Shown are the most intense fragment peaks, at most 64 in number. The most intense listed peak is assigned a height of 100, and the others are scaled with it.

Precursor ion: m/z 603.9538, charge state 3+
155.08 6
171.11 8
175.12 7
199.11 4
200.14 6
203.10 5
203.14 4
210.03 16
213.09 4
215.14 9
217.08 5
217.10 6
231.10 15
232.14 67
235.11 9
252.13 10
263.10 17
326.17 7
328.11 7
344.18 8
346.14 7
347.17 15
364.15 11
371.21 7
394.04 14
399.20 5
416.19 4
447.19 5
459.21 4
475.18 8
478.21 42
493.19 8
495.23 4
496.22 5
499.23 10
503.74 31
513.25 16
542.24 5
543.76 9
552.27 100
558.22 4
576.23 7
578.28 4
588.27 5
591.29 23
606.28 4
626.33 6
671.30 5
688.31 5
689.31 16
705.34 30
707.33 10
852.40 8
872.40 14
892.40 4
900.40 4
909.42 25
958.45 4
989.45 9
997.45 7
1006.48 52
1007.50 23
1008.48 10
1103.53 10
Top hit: FDTELTPPGFNLMDGR [99%]
Theoretical neutral mass: 1808.8403 Da; Precursor error: -0.4 ppm; Backbone bonds with an ion: 14 of 15; Protein: Putative thylakoid lumen peptidyl-prolyl cis-trans isomerase sll0408 (sll0408, Q55118); Taxon: Synechocystis sp.; Observed mass: 1808.840 Da; Order not fixed by the main ion series: F1-D2
Ion assignments:
175.12: y1 +R
232.14: y2 +G
347.17: y3 +D
478.21: y4 +M
591.29: y5 +L
705.34: y6 +N
852.40: y7 +F
909.42: y8 +G
1006.48: y9 +P
503.74: y9++
1103.53: y10 +P
552.27: y10++
263.10: b2 +FD
364.15: b3 +T
493.19: b4 +E
606.28: b5 +L
707.33: b6 +T
958.45: b9 +PPG
688.31: y6-NH3
892.40: y8-NH3
989.45: y9-NH3
495.23: y9-NH3++
543.76: y10-NH3++
346.14: b3-H2O
475.18: b4-H2O
588.27: b5-H2O
689.31: b6-H2O
235.11: a2
578.28: a5
155.08: internal PG
171.11: internal TP-CO
199.11: internal TP
203.10: internal TE-CO
213.09: internal TE-H2O
215.14: internal LT
217.08: internal DT
231.10: internal TE
252.13: internal PPG
326.17: internal TEL-H2O
344.18: internal TEL
399.20: internal PPGF
416.19: internal PGFN
459.21: internal DTEL
513.25: internal PPGFN
626.33: internal PPGFNL

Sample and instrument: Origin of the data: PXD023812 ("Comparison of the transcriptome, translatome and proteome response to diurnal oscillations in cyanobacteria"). Sampled organism(s): Synechocystis sp. PCC 6803 substr. GT-I. Sample details: strain: PCC 6803 substrain GT-I; material: cells; medium: BG-11; setting: turbidostat photobioreactor, artificial day-night light regime, 7% CO2. Peptides were generated by digestion with trypsin. Acquired on Q Exactive HF with HCD.